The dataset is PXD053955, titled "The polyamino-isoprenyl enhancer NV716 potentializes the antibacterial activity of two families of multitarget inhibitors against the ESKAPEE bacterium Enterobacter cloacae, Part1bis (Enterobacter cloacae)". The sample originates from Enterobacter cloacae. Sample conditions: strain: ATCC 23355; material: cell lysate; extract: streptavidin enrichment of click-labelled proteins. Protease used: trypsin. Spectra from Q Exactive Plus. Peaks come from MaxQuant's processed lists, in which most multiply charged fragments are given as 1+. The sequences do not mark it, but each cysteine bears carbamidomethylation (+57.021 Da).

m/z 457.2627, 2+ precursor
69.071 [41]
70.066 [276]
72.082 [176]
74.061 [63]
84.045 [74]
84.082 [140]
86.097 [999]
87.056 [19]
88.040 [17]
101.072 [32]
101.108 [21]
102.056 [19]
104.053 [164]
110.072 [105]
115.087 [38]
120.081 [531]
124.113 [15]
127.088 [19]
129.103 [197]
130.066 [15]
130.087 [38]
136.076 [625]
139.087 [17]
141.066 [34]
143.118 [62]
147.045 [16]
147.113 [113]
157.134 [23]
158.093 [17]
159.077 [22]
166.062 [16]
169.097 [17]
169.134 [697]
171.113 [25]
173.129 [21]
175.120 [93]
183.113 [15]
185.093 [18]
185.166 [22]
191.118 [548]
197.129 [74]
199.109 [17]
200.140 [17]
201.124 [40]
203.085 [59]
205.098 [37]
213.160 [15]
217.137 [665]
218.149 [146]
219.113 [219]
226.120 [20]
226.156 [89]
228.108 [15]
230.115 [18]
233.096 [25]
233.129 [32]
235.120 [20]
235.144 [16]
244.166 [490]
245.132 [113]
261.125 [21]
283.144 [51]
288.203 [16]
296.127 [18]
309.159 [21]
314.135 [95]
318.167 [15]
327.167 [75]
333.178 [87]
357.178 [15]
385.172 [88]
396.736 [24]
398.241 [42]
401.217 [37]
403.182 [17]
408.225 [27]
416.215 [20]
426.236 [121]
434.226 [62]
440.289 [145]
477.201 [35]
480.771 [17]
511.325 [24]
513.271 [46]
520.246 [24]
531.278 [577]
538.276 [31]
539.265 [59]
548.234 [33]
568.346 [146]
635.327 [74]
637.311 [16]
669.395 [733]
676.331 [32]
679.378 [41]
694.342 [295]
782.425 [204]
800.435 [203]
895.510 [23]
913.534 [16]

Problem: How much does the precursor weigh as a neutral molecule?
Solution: 912.511 Da, found by subtracting 1.00728 from the m/z and multiplying the difference by 2.

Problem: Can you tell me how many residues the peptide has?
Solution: Residues: 9.

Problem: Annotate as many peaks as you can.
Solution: y1+ +K 147.11, y2+ +P 244.17, y4+ +PV 440.29, y5+ +A 511.33, y6+ +G 568.35, y7+ +T 669.40, y8+ +M 800.44, b2+ +IM 245.13, y1-H2O+ 129.10, y1-NH3+ 130.09, y2-H2O+ 226.16, y8-H2O+ 782.43, a2+ 217.14, TG-H2O internal 141.07, TG internal 159.08, AP internal 169.10, PV-CO internal 169.13, PV internal 197.13, GAP internal 226.12, TGA internal 230.12, MT internal 233.10, TGAP internal 327.17, Imm-P 70.07, Imm-V 72.08, Imm-T 74.06, Imm-K-NH3 84.08, Imm-L/I 86.10, Imm-K 101.11, Imm-M 104.05

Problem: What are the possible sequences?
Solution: IMTGAPVPK - confident